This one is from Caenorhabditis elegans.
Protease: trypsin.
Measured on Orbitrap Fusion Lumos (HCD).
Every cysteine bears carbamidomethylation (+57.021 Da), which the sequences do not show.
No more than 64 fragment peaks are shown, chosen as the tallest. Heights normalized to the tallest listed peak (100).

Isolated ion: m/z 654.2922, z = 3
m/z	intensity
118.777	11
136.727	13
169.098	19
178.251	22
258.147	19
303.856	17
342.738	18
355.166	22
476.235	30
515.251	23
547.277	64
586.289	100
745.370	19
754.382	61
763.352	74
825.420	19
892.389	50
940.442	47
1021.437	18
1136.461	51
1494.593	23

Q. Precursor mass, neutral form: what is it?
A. Mass (neutral) 1959.855 Da, computed as (m/z − 1.00728) × 3.

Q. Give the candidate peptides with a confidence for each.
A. KDAAEAPAADEESEAAEEK, probability 99%

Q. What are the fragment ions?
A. {"586.289": "b6", "763.352": "y7", "547.277": "y5", "754.382": "b8", "1136.461": "y10", "892.389": "y8", "940.442": "b10", "476.235": "y4", "515.251": "b5", "355.166": "PAAD internal", "169.098": "AP internal", "825.420": "b9", "258.147": "y2-H2O", "1021.437": "y9"}

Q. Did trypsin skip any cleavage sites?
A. No cut occurred after K1, so the count is 1.